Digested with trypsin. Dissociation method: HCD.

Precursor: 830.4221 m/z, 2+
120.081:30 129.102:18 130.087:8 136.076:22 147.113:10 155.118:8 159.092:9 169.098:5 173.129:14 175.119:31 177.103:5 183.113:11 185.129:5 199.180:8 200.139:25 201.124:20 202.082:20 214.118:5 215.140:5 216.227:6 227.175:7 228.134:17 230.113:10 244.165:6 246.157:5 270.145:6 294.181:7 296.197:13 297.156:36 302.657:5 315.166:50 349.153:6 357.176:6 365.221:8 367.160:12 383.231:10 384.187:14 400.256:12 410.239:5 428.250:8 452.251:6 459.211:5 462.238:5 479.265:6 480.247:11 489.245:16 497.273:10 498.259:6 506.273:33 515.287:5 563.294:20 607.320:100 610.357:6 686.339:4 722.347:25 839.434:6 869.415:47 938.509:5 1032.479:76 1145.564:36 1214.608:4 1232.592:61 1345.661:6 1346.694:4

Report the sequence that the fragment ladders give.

For the precursor at m/z 830.4221 in charge state 2+, the neutral mass is 1658.830 Da.

Beginning at water plus a proton (19.018), read the y ions from the C-terminus:
y1 175.119: +156.101 = R
y2 246.157: +71.038 = A
y4 506.273: +260.116 = a gap (could be L/I + M(+15.99), or P + Y, in either order)
y5 607.320: +101.047 = T
y6 722.347: +115.027 = D
y7 869.415: +147.068 = F
y8 1032.479: +163.064 = Y
y9 1145.564: +113.085 = L/I
y10 1232.592: +87.028 = S
Between the last y ion and the whole peptide (MH+): 427.24 = a gap (residues unknown)

Start at 1.007 (a proton) and follow the b series from the N-terminus:
b2 201.124: +200.117 = a gap (could be L/I + S, or T + V, in either order)
b3 315.166: +114.042 = N
b4 428.250: +113.084 = L/I
b5 515.287: +87.037 = S

That gives {200.117}NLSLYFDT{260.116}AR; these steps do not settle the rest. Mass does not tell L from I, so L stands for either.

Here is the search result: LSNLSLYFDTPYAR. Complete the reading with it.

Gap 200.117 -> LS (200.116)
Gap 260.116 -> PY (260.116)
Whole peptide: calculated 1658.830 Da, measured 1658.830.

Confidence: 0.99
Fragment ions: 120.081 [imm. F]; 136.076 [imm. Y]; 173.129 [a_2]; 175.119 [y_1]; 183.113 [b_2-H2O]; 200.139 [internal-NL-CO]; 201.124 [b_2]; 202.082 [internal-SN]; 228.134 [internal-NL]; 246.157 [y_2]; 297.156 [b_3-H2O]; 315.166 [b_3]; 400.256 [a_4]; 410.239 [b_4-H2O]; 428.250 [b_4]; 489.245 [y_4-NH3]; 497.273 [b_5-H2O]; 498.259 [b_5-NH3]; 506.273 [y_4]; 515.287 [b_5]; 607.320 [y_5]; 610.357 [b_6-H2O]; 722.347 [y_6]; 869.415 [y_7]; 1032.479 [y_8]; 1145.564 [y_9]; 1232.592 [y_10]